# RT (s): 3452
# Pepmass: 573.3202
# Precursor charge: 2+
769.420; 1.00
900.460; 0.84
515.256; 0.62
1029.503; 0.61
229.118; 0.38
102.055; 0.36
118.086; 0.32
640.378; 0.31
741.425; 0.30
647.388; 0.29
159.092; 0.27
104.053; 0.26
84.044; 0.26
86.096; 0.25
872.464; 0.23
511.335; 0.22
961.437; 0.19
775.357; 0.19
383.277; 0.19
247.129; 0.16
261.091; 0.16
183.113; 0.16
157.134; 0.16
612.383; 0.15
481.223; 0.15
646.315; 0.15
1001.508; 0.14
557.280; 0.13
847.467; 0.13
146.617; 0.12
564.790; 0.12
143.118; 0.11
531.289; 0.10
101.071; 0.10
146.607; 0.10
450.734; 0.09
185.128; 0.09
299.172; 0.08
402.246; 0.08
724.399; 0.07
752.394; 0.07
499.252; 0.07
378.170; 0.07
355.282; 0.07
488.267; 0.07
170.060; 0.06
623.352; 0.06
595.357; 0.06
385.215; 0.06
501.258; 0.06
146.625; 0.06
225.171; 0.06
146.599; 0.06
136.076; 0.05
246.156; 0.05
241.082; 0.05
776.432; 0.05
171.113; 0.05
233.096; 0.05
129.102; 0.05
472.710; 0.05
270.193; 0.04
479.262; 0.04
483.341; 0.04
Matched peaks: 84.044 = imm(E-H2O) | 86.096 = imm(L/I) | 101.071 = imm(Q) | 102.055 = imm(E) | 118.086 = y1+ | 136.076 = imm(Y) | 143.118 = a2+ | 171.113 = b2+ | 299.172 = b3+ | 479.262 = y8-H2O++ | 488.267 = y8++ | 499.252 = b5+ | 647.388 = y5+ | 776.432 = y6+ | 847.467 = y7+
Ranking:
  GIQAEPLYRV, 99%
Calculated mass: 1144.6241 Da
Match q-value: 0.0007
Source protein: Microtubule-associated protein 1A (MAP1A, P78559)
Probably mixed in: RLIQEEMEV, charge 2, m/z 573.80; its peaks: 247.129 = y2+ | 270.193 = b2+ | 378.170 = y3+ | 383.277 = b3+ | 511.335 = b4+ | 640.378 = b5+ | 769.420 = b6+ | 900.460 = b7+ | 1029.503 = b8+

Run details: The specimen is from Homo sapiens. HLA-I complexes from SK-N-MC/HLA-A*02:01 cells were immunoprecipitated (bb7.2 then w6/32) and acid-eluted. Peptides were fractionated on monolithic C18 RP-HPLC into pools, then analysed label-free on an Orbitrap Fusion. Conditions of this sample: run type: fraction series; strain: SK-N-MC expressing HLA-A*02:01; material: cells; health: Ewing sarcoma; treatment: interferon gamma; dose: 100 IU/mL; time: 24 h; extract: HLA class I peptides (bb7.2 immunoprecipitation); fraction: 9. The analysis was done without digesting the sample with a protease. MS instrument: Orbitrap Fusion | fragmentation: HCD.